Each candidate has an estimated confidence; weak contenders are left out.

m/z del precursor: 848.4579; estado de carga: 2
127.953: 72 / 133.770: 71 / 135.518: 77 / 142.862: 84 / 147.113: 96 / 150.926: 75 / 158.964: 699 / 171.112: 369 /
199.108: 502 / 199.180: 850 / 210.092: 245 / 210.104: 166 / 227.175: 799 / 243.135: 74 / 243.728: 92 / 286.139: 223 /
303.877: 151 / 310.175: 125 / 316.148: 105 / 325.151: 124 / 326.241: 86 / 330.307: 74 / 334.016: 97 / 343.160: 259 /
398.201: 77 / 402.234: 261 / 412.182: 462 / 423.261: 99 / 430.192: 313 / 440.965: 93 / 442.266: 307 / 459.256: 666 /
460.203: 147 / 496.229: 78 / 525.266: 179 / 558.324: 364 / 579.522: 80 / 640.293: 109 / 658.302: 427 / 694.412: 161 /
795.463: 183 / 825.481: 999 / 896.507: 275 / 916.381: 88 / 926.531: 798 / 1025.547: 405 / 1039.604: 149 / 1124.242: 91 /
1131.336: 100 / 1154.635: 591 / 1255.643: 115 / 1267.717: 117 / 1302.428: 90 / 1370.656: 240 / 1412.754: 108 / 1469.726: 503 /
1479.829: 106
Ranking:
1. IIVDTEETTGTLLYK (prob. 0.99)
Modifications: none
Chemical formula: C76H126N16O27
Monoisotopic mass: 1694.8978 Da
Error: +2.0 ppm
Bonds covered: 10 of 14
Protein: DNA-directed RNA polymerase subunit beta (rpoB, A0A060HG39)
Residues: 140-154
Taxon: Nitrososphaera viennensis
Observed mass: 1694.901 Da
Residues the ladder does not order: T5-E6, G10-L12
Peak identities:
y1	147.11
y2	310.18
y3	423.26
y6	694.41
y7	795.46
y8	896.51
y9	1025.55
y11	1255.64
y12	1370.66
y13	1469.73
b2	227.18
b3	326.24
a2	199.18
int(VDT)	316.15

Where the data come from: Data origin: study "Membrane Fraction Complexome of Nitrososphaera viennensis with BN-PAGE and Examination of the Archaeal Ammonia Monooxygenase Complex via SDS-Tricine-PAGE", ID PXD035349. The origin of the sample is Nitrososphaera viennensis EN76. The sample: strain: EN76; material: membrane fraction; medium: freshwater medium with ammonium chloride and pyruvate; setting: continuous bioreactor culture; extract: n-dodecyl-beta-D-maltoside solubilised membrane proteins, gel bands. Proteins were proteolysed with trypsin. Spectra were acquired on Q Exactive HF. Fragment m/z values are singly charged equivalents where a charge could be assigned, and as recorded otherwise.